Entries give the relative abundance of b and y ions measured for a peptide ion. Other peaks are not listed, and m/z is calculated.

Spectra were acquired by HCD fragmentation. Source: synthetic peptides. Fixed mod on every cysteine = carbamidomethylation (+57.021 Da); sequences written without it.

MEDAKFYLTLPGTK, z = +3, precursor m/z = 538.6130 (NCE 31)
147.113,9.0 y1
201.621,5.0 y4^2
248.160,5.0 y2
261.090,20.0 b2
305.182,6.0 y3
376.117,7.0 b3
402.235,100.0 y4
443.194,1.0 b7^2
447.154,3.0 b4
515.319,16.0 y5
584.342,11.0 y10^2
616.366,41.0 y6
619.861,13.0 y11^2
677.374,25.0 y12^2
722.318,6.0 b6
729.451,25.0 y7
741.896,30.0 y13^2
885.381,12.0 b7
892.514,25.0 y8
998.465,3.0 b8
1039.582,28.0 y9
1099.513,3.0 b9

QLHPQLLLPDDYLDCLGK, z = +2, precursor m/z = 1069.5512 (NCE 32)
147.113,7.0 y1
204.134,26.0 y2
242.150,4.0 b2
317.218,15.0 y3
379.209,100.0 b3
476.262,5.0 b4
477.249,35.0 y4
592.276,24.0 y5
604.320,3.0 b5
635.843,5.0 b11^2
705.360,11.0 y6
717.404,12.0 b6
773.917,2.0 b13^2
830.488,17.0 b7
831.924,3.0 y14^2
868.423,29.0 y7
880.450,7.0 y15^2
911.446,2.0 b15^2
943.572,38.0 b8
948.980,19.0 y16^2
983.450,16.0 y8
1005.522,2.0 y17^2
1098.477,4.0 y9
1155.652,2.0 b10
1195.530,100.0 y10
1270.679,9.0 b11
1308.614,25.0 y11
1421.698,18.0 y12
1433.742,7.0 b12
1534.782,9.0 y13
1546.826,4.0 b13
1661.853,4.0 b14
1662.841,4.0 y14
1759.894,52.0 y15

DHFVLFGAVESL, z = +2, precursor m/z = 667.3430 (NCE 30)
132.102,31.0 y1
219.134,78.0 y2
400.162,26.0 b3
408.706,11.0 b7^2
444.224,20.0 b8^2
499.230,33.0 b4
612.314,31.0 b5
759.382,28.0 b6
816.404,41.0 b7
887.441,100.0 b8
986.509,27.0 b9
1115.552,21.0 b10

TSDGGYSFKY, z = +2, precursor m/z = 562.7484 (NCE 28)
182.081,21.0 y1
189.087,61.0 b2
304.114,10.0 b3
310.176,33.0 y2
361.135,3.0 b4
418.157,2.0 b5
457.245,14.0 y3
472.211,1.0 b9^2
512.225,7.0 y9^2
544.277,25.0 y4
581.220,5.0 b6
668.252,2.0 b7
707.340,11.0 y5
764.361,14.0 y6
815.321,3.0 b8
821.383,46.0 y7
936.410,100.0 y8
943.416,2.0 b9
1023.442,32.0 y9

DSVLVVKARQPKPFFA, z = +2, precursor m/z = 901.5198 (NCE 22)
302.135,17.0 b3
415.219,30.0 b4
481.245,73.0 y4
514.287,25.0 b5
595.346,7.0 y10^2
613.356,15.0 b6
644.880,17.0 y11^2
661.401,73.0 b12^2
694.414,11.0 y12^2
706.392,33.0 y6
709.928,9.0 b13^2
750.956,26.0 y13^2
783.462,42.0 b14^2
812.488,12.0 b8
834.451,11.0 y7
844.006,52.0 y15^2
856.996,100.0 b15^2
968.589,14.0 b9
990.552,20.0 y8
1061.589,41.0 y9
1096.647,23.0 b10
1189.684,32.0 y10
1288.752,27.0 y11
1321.795,58.0 b12

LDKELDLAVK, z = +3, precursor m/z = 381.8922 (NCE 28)
147.113,77.0 y1
215.655,6.0 y4^2
229.118,19.0 b2
246.181,47.0 y2
317.218,64.0 y3
357.213,6.0 b3
357.687,10.0 b6^2
414.229,1.0 b7^2
430.302,54.0 y4
458.279,51.0 y8^2
486.256,40.0 b4
515.793,100.0 y9^2
545.329,40.0 y5
599.340,12.0 b5
658.413,43.0 y6
714.367,39.0 b6
787.456,80.0 y7
827.451,5.0 b7
898.488,2.0 b8

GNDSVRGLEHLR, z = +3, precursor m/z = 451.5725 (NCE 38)
172.072,30.0 b2
175.119,97.0 y1
213.135,37.0 y3^2
277.656,2.0 y4^2
287.099,4.0 b3
288.203,61.0 y2
334.198,2.0 y5^2
362.709,5.0 y6^2
425.262,84.0 y3
440.759,26.0 y7^2
490.293,39.0 y8^2
533.809,100.0 y9^2
554.305,40.0 y4
591.323,82.0 y10^2
629.300,2.0 b6
648.344,3.0 y11^2
667.389,7.0 y5
686.322,2.0 b7
724.410,42.0 y6
928.448,1.0 b9

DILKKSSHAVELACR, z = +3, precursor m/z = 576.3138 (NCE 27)
175.119,19.7 y1
229.118,57.9 b2
335.150,7.9 y2
342.202,14.5 b3
374.195,3.9 y6^2
406.187,26.3 y3
409.713,2.6 y7^2
455.261,48.7 b8^2
478.243,15.8 y8^2
490.780,100.0 b9^2
519.271,44.7 y4
521.759,3.9 y9^2
540.314,68.4 b10^2
565.275,21.1 y10^2
604.835,31.6 b11^2
629.322,57.9 y11^2
648.313,88.1 y5
661.377,14.5 b12^2
693.370,68.4 y12^2
696.896,9.2 b13^2
747.382,73.7 y6
749.912,71.0 y13^2
818.419,44.7 y7
909.515,3.9 b8
1129.542,2.6 y10

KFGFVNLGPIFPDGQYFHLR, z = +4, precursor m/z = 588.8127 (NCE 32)
175.119,14.0 y1
288.203,9.0 y2
347.190,5.0 b6^2
378.189,6.0 y9^3
425.262,11.0 y3
432.242,6.0 b8^2
460.741,11.0 y7^2
480.261,12.0 b4
518.254,8.0 y8^2
566.780,100.0 y9^2
572.330,16.0 y4
579.329,18.0 b5
640.315,66.0 y10^2
693.372,51.0 b6
735.394,23.0 y5
745.383,22.0 y12^2
773.894,5.0 y13^2
806.456,7.0 b7
863.477,30.0 b8
920.474,27.0 y7
1035.501,22.0 y8
1073.614,10.0 b10
1132.553,65.0 y9
1279.622,15.0 y10

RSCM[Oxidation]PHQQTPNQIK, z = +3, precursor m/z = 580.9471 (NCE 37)
147.113,52.0 y1
202.589,2.0 b3^2
260.197,28.0 y2
276.107,3.0 b4^2
300.179,2.0 y5^2
388.255,7.0 y3
393.163,17.0 b6^2
404.171,15.0 b3
457.192,35.0 b7^2
502.298,7.0 y4
521.221,64.0 b8^2
547.291,2.0 y9^2
551.206,34.0 b4
571.745,100.0 b9^2
599.351,51.0 y5
620.271,6.0 b10^2
677.293,61.0 b11^2
700.399,21.0 y6
741.322,31.0 b12^2
785.318,32.0 b6
828.457,15.0 y7
913.377,11.0 b7
956.516,13.0 y8
1041.435,6.0 b8
1093.575,2.0 y9
1142.483,15.0 b9

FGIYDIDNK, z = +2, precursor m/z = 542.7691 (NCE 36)
147.113,16.0 y1
205.097,61.0 b2
261.156,100.0 y2
318.181,12.0 b3
376.183,54.0 y3
384.182,1.0 y6^2
489.267,48.0 y4
596.271,2.0 b5
604.294,52.0 y5
767.357,87.0 y6
880.441,11.0 y7
937.463,33.0 y8

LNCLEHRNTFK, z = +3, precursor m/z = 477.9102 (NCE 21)
228.134,16.0 b2
401.720,12.0 y6^2
466.241,12.0 y7^2
522.783,16.0 y8^2
602.798,96.0 y9^2
643.309,8.0 b10^2
659.820,100.0 y10^2

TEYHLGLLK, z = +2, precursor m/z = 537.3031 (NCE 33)
147.113,100.0 y1
231.098,50.0 b2
260.197,30.0 y2
340.726,15.0 y6^2
422.258,43.0 y7^2
430.302,26.0 y4
531.220,20.0 b4
543.386,35.0 y5
680.445,44.0 y6
701.325,25.0 b6
814.409,37.0 b7
843.509,56.0 y7
927.493,11.0 b8

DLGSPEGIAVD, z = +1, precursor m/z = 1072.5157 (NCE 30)
229.118,17.0 b2
233.113,10.0 y2
286.140,25.0 b3
304.150,4.0 y3
373.172,30.0 b4
417.234,3.0 y4
474.256,4.0 y5
599.267,15.0 b6
656.289,42.0 b7
700.351,100.0 y7
769.373,40.0 b8
787.383,5.0 y8
840.410,31.0 b9
939.478,10.0 b10